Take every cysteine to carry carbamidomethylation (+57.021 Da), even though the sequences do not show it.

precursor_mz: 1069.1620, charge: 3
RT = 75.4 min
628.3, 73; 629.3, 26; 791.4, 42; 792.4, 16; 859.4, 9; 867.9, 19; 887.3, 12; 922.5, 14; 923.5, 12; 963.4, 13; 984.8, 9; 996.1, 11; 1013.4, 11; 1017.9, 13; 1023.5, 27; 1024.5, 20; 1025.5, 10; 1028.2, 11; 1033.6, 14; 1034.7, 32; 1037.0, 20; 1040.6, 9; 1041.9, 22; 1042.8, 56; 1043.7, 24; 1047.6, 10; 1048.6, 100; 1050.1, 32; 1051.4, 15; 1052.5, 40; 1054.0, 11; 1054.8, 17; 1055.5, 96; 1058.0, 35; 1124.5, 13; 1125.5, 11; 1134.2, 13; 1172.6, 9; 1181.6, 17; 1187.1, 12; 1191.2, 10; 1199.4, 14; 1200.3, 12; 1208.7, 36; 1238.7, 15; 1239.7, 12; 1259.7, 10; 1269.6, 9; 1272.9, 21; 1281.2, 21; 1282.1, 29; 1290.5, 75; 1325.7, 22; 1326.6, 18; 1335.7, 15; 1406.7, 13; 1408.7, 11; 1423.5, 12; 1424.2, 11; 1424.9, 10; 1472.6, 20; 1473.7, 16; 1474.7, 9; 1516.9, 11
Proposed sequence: CDIDIRK[+43.0058]DLYANNVM[+15.9949]SGGTTMYPGIADR
Reliability: very low, 35%
Observed mass: 3204.464 Da
Annotation: 628.3 y6, 629.3 y6 iso1, 791.4 y7, 792.4 y7 iso1, 867.9 b14^2+, 922.5 y8, 984.8 b16^2+, 1023.5 y9, 1024.5 y9 iso1, 1124.5 y10, 1172.6 b9, 1181.6 y11, 1238.7 y12, 1239.7 y12 iso1, 1325.7 y13, 1326.6 y13 iso1, 1335.7 b10, 1406.7 b11, 1423.5 b25^2+, 1472.6 y14, 1473.7 y14 iso1

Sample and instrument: Sample from Mus musculus. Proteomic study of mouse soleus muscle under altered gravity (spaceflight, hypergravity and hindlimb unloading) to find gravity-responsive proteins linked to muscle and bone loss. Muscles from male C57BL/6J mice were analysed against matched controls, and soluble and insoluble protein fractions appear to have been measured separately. Conditions of this sample: strain: C57BL/6J; material: soleus muscle; treatment: hypergravity. Digested with trypsin. Data were collected on LTQ Orbitrap Elite. Fragment tolerance: 0.5 m/z.